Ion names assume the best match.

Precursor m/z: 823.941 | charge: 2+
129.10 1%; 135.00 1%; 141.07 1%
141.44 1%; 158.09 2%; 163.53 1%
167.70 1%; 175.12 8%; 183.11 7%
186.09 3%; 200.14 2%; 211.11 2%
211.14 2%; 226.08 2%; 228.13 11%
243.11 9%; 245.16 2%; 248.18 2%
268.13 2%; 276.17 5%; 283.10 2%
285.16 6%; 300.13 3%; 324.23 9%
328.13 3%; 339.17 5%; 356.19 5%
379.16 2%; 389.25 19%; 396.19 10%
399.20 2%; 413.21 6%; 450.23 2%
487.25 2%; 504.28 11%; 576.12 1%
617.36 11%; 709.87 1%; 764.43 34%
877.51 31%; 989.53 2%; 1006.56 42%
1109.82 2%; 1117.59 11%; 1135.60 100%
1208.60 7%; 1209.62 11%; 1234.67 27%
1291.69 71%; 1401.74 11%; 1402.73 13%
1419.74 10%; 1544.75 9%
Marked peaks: y1 at 175.12; y2 at 276.17; y3 at 389.25; y4 at 504.28; y5 at 617.36; y6 at 764.43; y7 at 877.51; y8 at 1006.56; y9 at 1135.60; y10 at 1234.67; y11 at 1291.69; y12 at 1419.74; b2 at 228.13; b3 at 356.19; b4 at 413.21; y1-NH3 at 158.09; y4-NH3 at 487.25; y8-NH3 at 989.53; y9-H2O at 1117.59; y12-H2O at 1401.74; y12-NH3 at 1402.73; b2-NH3 at 211.11; b3-NH3 at 339.17; b4-NH3 at 396.19; a2 at 200.14; int(QG) at 186.09; int(NQ) at 243.11; int(QGV) at 285.16; int(NQG) at 300.13; int(NQGV) at 399.20
Top candidate: LNQGVEELFLDLTR
ID confidence: 99%
PTMs: none
Formula: C73H119N19O24
Cleavages seen: 12 of 13

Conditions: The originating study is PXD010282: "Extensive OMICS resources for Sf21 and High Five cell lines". The study covers Spodoptera frugiperda and Trichoplusia ni. The proteins were cleaved with trypsin. These are deconvoluted peaks, so an ion of higher charge, the precursor included, can appear at its 1+ m/z.